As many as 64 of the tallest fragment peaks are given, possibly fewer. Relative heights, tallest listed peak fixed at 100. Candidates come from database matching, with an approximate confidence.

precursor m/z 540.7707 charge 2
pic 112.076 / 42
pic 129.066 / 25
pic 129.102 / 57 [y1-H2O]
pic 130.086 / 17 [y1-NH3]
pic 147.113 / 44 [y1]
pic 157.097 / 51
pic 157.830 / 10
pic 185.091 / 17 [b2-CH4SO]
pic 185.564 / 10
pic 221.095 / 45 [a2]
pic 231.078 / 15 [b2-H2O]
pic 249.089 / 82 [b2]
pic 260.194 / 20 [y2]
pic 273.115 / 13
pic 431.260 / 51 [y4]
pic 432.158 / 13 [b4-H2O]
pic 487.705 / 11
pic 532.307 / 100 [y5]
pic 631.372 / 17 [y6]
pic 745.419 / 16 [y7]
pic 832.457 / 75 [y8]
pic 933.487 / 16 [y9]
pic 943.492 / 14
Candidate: M(+15.99)TSNVTGNLK
Posterior probability: 99%
Runners-up: none
Modifications: oxidation on M1
Theoretical neutral mass: 1079.5281 Da
Precursor mass error: -1.2 ppm
Explained intensity: 77%
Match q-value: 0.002
Stretches of unproven order: G7-N8

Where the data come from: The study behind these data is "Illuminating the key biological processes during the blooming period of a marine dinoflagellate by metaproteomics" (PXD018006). Organism: Prorocentrum donghaiense. Sample conditions: material: cells (field phytoplankton); setting: coastal sea, dinoflagellate bloom area; extract: tryptic peptides, high-pH reversed-phase fraction. Protease used: trypsin. Acquisition: HCD on Q Exactive HF.